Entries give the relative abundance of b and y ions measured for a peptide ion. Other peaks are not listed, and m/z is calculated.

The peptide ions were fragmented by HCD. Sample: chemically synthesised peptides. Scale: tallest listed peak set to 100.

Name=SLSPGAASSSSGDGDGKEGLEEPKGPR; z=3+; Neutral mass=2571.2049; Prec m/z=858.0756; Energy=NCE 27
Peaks
201.12=47 b2
288.16=37 b3
513.27=11 b6
554.34=16 y5
584.30=11 b7
648.85=16 y12^2
683.38=5 y6
734.87=21 y14^2
792.39=42 y15^2
812.43=5 y7
820.90=11 y16^2
864.41=11 y17^2
907.93=21 y18^2
951.45=32 y19^2
982.53=5 y9
994.96=68 y20^2
1030.48=63 y21^2
1066.00=16 y22^2
1094.51=37 y23^2
1143.04=100 y24^2
1186.55=42 y25^2
$$$$

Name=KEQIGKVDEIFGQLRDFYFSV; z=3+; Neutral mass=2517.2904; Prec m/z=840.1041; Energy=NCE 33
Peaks
118.09=27 y1
205.12=100 y2
258.14=7 b2
352.19=11 y3
386.20=9 b3
449.75=8 b8^2
499.29=20 b4
514.27=10 b9^2
556.31=7 b5
570.82=10 b10^2
644.35=5 b11^2
684.40=9 b6
736.89=2 b13^2
783.47=8 b7
871.48=5 b15^2
898.50=7 b8
929.00=15 b16^2
933.45=7 y7
1002.53=33 b17^2
1010.51=4 y17^2
1027.54=15 b9
1046.53=5 y8
1084.06=62 b18^2
1140.63=9 b10
1157.60=32 b19^2
1174.59=7 y9
1201.11=6 b20^2
1231.61=16 y10
1287.69=3 b11
1378.68=11 y11
$$$$

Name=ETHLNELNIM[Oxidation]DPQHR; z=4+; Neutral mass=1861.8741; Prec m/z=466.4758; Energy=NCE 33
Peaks
175.12=21 y1
269.15=25 y4^2
304.82=1 y7^3
312.18=16 y2
326.66=4 y5^2
362.67=2 b6^2
368.16=8 b3
400.18=20 y6^2
440.24=7 y3
456.72=17 y7^2
476.23=2 b8^2
481.24=7 b4
499.25=1 y12^3
513.74=33 y8^2
537.29=100 y4
570.28=3 y9^2
595.28=11 b5
652.32=22 y5
724.33=27 b6
799.35=23 y6
912.44=1 y7
951.45=1 b8
1026.48=1 y8
$$$$

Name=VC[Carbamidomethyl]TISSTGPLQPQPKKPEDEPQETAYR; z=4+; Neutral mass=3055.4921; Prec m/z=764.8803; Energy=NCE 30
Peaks
175.12=4 y1
260.11=62 b2
361.15=33 b3
409.22=3 y3
432.71=17 y7^2
474.24=3 b4
510.27=8 y4
561.27=2 b5
638.32=11 y16^3
639.31=8 y5
667.80=11 y11^2
731.84=11 y12^2
751.05=15 y19^3
767.37=4 y6
770.06=24 y20^3
795.89=3 y13^2
803.74=18 y21^3
806.37=3 b8
832.75=20 y22^3
844.42=47 y14^2
849.75=2 b23^3
861.76=58 y23^3
864.42=27 y7
899.46=18 y24^3
908.45=2 y15^2
933.14=16 y25^3
956.97=100 y16^2
986.48=2 y26^3
993.46=16 y8
1021.00=4 y17^2
1077.54=2 y18^2
1108.49=3 y9
1126.07=17 y19^2
1154.58=17 y20^2
1205.11=8 y21^2
1248.62=6 y22^2
1292.14=19 y23^2
1334.59=23 y11
1462.68=3 y12
1687.83=2 y14
$$$$

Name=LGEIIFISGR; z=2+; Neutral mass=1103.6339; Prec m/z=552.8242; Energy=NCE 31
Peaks
171.11=23 b2
175.12=2 y1
232.14=5 y2
290.17=1 y5^2
300.16=81 b3
319.17=22 y3
346.71=1 y6^2
413.24=38 b4
432.26=28 y4
526.32=7 b5
579.32=100 y5
673.39=4 b6
692.41=96 y6
805.49=28 y7
934.54=7 y8
991.56=22 y9
$$$$

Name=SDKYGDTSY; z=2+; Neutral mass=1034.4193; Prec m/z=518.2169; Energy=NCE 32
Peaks
182.08=100 y1
203.07=9 b2
269.11=34 y2
331.16=6 b3
333.64=2 b6^2
370.16=3 y3
384.16=2 b7^2
494.22=11 b4
551.25=8 b5
666.27=15 b6
705.27=3 y6
767.32=13 b7
833.37=12 y7
854.35=10 b8
948.39=3 y8
$$$$

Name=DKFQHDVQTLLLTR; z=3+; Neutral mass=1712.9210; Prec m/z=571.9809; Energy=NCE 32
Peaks
175.12=14 y1
244.13=9 b2
251.67=2 y4^2
276.17=16 y2
328.66=8 b5^2
386.17=42 b6^2
389.25=53 y3
391.20=5 b3
435.71=11 b7^2
499.74=14 b8^2
502.33=100 y4
519.26=3 b4
550.26=14 b9^2
598.34=21 y10^2
606.80=8 b10^2
615.42=49 y5
656.32=7 b5
663.35=2 b11^2
716.47=78 y6
735.91=16 y12^2
771.34=16 b6
844.53=33 y7
870.41=16 b7
943.59=10 y8
998.47=5 b8
1058.62=12 y9
1099.52=5 b9
1212.60=2 b10
$$$$